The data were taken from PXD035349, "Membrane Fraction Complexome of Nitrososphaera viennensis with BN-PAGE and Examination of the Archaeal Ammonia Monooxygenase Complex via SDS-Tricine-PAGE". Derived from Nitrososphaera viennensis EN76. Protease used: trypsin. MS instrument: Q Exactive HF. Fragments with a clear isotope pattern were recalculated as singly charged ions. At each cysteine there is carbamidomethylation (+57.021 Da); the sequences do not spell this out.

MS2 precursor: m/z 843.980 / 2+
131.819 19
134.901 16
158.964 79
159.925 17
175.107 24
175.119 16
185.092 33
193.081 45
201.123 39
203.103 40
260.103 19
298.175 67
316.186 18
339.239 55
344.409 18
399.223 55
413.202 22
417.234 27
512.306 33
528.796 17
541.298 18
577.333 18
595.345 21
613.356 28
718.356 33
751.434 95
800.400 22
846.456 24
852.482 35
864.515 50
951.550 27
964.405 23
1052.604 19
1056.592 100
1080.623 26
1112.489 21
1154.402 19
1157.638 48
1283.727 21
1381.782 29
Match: TTLTLTPLKPTDVLSS (prob. 99%)
Mods: none
Matched intensity: 55%
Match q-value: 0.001
Protein: Uncharacterized protein (NVIE_016740, A0A060HS03)
Position in protein: 904-919
Matched peaks: 193.081: y2; 718.356: y7; 846.456: y8; 1056.592: y10; 528.796: y10 2+; 1157.638: y11; 203.103: b2; 316.186: b3; 417.234: b4; 1381.782: b13; 185.092: b2-H2O; 298.175: b3-H2O; 399.223: b4-H2O; 512.306: b5-H2O; 613.356: b6-H2O; 175.107: a2; 201.123: int(LS); 339.239: int(PLK); 413.202: int(PTDV)